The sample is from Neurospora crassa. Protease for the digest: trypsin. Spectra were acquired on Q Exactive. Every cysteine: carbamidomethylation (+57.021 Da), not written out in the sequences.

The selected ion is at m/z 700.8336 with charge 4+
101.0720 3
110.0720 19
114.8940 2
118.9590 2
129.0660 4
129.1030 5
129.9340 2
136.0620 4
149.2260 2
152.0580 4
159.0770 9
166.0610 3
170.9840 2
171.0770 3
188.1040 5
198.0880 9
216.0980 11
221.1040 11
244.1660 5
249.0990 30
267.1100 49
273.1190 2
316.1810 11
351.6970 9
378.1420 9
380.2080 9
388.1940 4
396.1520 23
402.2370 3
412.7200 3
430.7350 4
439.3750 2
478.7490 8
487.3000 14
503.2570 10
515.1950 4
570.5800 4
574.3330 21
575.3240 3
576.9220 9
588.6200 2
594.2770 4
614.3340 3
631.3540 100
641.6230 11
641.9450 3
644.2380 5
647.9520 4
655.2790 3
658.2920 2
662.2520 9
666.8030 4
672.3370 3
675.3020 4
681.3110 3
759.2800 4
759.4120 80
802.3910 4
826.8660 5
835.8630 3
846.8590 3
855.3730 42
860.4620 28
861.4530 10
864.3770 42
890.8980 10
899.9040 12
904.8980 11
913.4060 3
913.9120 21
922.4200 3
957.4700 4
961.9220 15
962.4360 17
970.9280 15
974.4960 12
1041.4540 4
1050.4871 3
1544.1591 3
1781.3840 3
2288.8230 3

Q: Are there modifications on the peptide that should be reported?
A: Nope.

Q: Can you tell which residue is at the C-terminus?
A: That is lysine (K).

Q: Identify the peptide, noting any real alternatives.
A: EHEHESSSHQRPTGAGVNTGAGSSRPK
How sure: high, 99%
Competing matches: none

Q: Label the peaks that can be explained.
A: 244.1660: y2, 487.3000: y4, 574.3330: y5, 631.3540: y6, 316.1810: y6^2, 351.6970: y7^2, 759.4120: y8, 380.2080: y8^2, 860.4620: y9, 430.7350: y9^2, 974.4960: y10, 802.3910: y24^3, 267.1100: b2, 396.1520: b3, 662.2520: b5, 835.8630: b15^2, 864.3770: b16^2, 913.9120: b17^2, 970.9280: b18^2, 681.3110: b19^3, 129.1030: y1-18, 614.3340: y6-17, 957.4700: y10-17, 478.7490: y10-18^2, 249.0990: b2-18, 378.1420: b3-18, 515.1950: b4-18, 644.2380: b5-18, 826.8660: b15-18^2, 855.3730: b16-18^2, 904.8980: b17-18^2, 961.9220: b18-18^2, 962.4360: b18-17^2, 1041.4540: b20-17^2, 129.0660: internal-GA, 159.0770: internal-TG, 188.1040: internal-NT-28, 198.0880: internal-NT-18, 216.0980: internal-NT, 273.1190: internal-NTG, 388.1940: internal-GSSR, 101.0720: imm Q, 110.0720: imm H

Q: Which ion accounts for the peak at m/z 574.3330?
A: The peak at m/z 574.3330 is y5: the last 5 residues (SSRPK), charge 1+.

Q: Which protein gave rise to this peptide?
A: Uncharacterized protein (NCU03904, F5HED5), residues 23 to 49.

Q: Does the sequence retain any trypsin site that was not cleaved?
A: Zero.

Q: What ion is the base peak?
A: The peak at m/z 631.3540 is assigned to y6, which represents the last 6 residues (GSSRPK), charge 1+.